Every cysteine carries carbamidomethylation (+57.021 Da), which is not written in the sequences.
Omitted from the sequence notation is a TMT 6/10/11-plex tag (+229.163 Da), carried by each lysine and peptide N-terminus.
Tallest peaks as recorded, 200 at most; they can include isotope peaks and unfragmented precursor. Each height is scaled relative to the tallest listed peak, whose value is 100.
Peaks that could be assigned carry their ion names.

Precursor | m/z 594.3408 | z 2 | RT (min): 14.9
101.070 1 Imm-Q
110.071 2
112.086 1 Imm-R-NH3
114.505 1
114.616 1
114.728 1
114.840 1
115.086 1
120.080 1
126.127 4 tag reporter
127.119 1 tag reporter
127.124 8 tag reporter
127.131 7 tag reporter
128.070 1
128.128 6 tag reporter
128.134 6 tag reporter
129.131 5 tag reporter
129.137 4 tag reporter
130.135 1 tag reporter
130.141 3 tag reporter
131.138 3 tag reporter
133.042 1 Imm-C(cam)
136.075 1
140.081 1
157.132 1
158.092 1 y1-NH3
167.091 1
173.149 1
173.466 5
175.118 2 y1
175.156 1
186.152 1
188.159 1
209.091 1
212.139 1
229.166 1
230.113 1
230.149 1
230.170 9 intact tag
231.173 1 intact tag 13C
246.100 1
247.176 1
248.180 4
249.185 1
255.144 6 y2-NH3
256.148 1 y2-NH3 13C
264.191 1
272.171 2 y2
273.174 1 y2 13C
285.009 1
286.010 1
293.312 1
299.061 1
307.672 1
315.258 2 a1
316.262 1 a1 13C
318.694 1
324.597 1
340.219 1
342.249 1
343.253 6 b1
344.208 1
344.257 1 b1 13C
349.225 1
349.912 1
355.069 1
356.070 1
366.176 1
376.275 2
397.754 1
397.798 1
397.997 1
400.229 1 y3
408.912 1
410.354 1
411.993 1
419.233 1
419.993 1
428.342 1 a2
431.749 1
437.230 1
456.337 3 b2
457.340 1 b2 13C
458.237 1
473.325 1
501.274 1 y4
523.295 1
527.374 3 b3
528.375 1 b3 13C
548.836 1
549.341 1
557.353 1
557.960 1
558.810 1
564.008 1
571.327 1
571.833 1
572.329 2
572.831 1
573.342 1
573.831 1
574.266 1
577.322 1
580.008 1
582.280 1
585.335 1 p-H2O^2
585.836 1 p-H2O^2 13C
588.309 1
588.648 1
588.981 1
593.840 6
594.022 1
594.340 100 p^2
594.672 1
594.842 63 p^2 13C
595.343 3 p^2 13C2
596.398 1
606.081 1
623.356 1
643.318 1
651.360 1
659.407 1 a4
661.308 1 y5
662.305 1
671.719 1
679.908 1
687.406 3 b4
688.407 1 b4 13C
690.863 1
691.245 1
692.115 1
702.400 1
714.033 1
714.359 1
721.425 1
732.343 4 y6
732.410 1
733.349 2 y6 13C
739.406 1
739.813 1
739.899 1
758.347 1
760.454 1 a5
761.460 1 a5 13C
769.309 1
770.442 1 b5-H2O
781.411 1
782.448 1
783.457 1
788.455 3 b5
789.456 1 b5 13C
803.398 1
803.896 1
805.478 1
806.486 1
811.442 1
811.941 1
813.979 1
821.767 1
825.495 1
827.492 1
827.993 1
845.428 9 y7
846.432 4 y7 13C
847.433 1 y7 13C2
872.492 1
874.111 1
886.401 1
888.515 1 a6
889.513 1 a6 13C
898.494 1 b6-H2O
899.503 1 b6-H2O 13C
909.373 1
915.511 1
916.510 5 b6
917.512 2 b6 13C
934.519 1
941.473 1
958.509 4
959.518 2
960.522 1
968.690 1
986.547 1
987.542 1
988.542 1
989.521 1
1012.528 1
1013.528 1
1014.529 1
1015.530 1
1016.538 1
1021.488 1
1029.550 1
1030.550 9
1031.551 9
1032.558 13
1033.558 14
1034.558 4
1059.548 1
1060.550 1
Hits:
1. LIACTQPR - 0.99
Chemical formula: C48[13C]4H91N14[15N]O14S
Calculated monoisotopic mass: 1186.6695 Da
Mass error: -2.1 ppm
Matched intensity: 70%
Bonds covered: 7 of 7
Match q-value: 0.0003
From protein: RNA helicase (CTHT_0005780, G0RY84)
Taxon: Chaetomium thermophilum
Residues the ladder does not order: none

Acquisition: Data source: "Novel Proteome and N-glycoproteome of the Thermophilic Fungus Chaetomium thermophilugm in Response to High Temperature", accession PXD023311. The sample comes from Thermochaetoides thermophila. Sample details: strain: CGMCC 3.17990; material: mycelium; medium: CCM medium; time: 3 days growth; temperature: 30, 50 and 55 °C mixed in one TMT set; fraction: 11. Proteolytic enzyme: trypsin. Spectra were acquired by HCD fragmentation; the instrument was Q Exactive Plus.